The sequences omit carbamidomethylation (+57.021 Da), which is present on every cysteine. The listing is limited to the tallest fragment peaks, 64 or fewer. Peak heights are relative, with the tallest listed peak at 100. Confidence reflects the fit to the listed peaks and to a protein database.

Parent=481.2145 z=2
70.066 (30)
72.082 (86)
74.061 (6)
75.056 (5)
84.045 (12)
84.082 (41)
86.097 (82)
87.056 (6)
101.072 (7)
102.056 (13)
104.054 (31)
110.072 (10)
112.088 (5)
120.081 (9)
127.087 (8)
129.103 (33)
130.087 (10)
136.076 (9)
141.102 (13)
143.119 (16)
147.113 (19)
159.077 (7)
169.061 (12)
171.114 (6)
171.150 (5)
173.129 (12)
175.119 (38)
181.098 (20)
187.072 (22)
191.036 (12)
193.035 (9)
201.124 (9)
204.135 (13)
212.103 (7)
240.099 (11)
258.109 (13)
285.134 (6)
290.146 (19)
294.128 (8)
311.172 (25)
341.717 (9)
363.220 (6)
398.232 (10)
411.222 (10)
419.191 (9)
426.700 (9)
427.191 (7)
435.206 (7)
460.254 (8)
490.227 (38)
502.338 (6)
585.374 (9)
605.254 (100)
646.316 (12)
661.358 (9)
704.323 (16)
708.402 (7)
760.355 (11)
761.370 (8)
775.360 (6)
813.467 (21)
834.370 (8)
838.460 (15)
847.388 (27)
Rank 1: EGAVDAEDR
Certainty: very high, 99%
Runners-up: none found
PTMs: none; Chemical formula: C37H60N12O18; Calculated mass: 960.4149 Da; Share of listed intensity explained: 39%; Observed mass: 960.414 Da; Order taken from the database: E1-G2
Assigned peaks: 175.12 y1; 290.15 y2; 419.19 y3; 490.23 y4; 605.25 y5; 704.32 y6; 775.36 y7; 187.07 b2; 258.11 b3; 294.13 y5-H2O 2+; 169.06 b2-H2O; 240.10 b3-H2O; 102.06 a1; 159.08 a2; 72.08 imm. V; 84.05 imm. E-H2O; 112.09 imm. R-NH3

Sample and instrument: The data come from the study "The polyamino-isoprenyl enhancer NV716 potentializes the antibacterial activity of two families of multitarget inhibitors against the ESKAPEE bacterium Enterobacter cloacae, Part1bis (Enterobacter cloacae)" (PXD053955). organism=Enterobacter cloacae. Conditions of this sample: strain: ATCC 23355; material: cell lysate; extract: streptavidin enrichment of click-labelled proteins. Digestion protease: trypsin. Source instrument: Q Exactive Plus. Processing: isotope clusters collapsed and converted to charge 1; other peaks left as measured.